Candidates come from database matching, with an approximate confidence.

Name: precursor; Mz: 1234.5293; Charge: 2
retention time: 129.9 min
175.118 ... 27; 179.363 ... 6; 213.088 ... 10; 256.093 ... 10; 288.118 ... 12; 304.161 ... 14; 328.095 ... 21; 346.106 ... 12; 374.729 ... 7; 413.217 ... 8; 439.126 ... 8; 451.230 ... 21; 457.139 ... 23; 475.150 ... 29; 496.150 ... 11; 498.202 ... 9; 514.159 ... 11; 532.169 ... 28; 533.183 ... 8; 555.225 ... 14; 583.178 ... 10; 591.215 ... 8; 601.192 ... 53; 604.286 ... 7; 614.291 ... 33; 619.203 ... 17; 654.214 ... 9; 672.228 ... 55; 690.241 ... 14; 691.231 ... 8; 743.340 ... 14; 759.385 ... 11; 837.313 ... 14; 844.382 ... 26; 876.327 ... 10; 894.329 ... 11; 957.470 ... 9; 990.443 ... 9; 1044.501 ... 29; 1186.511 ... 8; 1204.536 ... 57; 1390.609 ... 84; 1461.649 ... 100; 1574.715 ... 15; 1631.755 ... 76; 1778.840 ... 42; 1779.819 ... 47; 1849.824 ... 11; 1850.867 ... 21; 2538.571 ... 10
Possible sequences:
1. C[Pyro-carbamidomethyl]TTEGSAFGLAWC[Carbamidomethyl]SLTEYFER (70%)
Peaks accounted for:
* 175.118 = y1
* 288.118 = int TEG
* 304.161 = y2
* 328.095 = b3-H2O
* 346.106 = b3
* 451.230 = y3
* 457.139 = b4-H2O
* 475.150 = b4
* 514.159 = b5-H2O
* 532.169 = b5
* 601.192 = b6-H2O
* 614.291 = y4
* 619.203 = b6
* 672.228 = b7-H2O
* 690.241 = b7
* 743.340 = y5
* 837.313 = b8
* 844.382 = y6
* 876.327 = b9-H2O
* 894.329 = b9
* 957.470 = y7
* 1044.501 = y8
* 1186.511 = y9-H2O
* 1204.536 = y9
* 1390.609 = y10
* 1461.649 = y11
* 1574.715 = y12
* 1631.755 = y13
* 1778.840 = y14

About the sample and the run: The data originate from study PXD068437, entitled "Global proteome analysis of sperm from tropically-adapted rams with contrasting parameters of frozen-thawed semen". Species sampled: Ovis aries. Experimental condition: strain: hair sheep. The proteins underwent trypsin digestion. The data come from Q Exactive Plus.